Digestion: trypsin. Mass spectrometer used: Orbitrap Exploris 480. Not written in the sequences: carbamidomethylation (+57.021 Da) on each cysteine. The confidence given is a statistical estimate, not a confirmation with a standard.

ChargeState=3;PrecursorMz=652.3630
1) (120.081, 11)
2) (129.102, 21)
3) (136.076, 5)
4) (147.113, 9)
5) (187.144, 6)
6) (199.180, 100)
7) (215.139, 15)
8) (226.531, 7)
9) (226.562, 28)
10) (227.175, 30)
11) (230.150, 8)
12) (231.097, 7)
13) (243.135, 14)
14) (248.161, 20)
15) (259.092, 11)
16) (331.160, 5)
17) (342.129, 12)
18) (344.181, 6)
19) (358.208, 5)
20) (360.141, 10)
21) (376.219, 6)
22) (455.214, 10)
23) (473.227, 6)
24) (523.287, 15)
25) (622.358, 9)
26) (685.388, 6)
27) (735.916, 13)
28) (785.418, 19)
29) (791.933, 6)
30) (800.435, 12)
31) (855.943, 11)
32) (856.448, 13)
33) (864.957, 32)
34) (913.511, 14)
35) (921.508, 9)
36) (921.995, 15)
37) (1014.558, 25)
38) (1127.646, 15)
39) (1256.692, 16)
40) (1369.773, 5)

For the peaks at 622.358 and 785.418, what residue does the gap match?
That is a gap of 163.060, so it matches tyrosine (Y) (residue mass 163.063).

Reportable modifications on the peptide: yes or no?
No.

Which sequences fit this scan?
LLEETLELTKYVFQTK [confident]

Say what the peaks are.
imm(F) 120.081, y1-H2O 129.102, imm(Y) 136.076, y1 147.113, internal TL-CO 187.144, a2 199.180, internal TL 215.139, b2 227.175, y2-H2O 230.150, internal ET 231.097, internal LE 243.135, y2 248.161, internal EE 259.092, internal EET-H2O 342.129, internal ETL 344.181, y3-H2O 358.208, internal EET 360.141, y3 376.219, internal LEET 473.227, y4 523.287, y5 622.358, y11^2+ 685.388, y12^2+ 735.916, y6 785.418, y13^2+ 800.435, y14-H2O^2+ 855.943, y14-NH3^2+ 856.448, y14^2+ 864.957, y7 913.511, y8 1014.558, y9 1127.646, y10 1256.692, y11 1369.773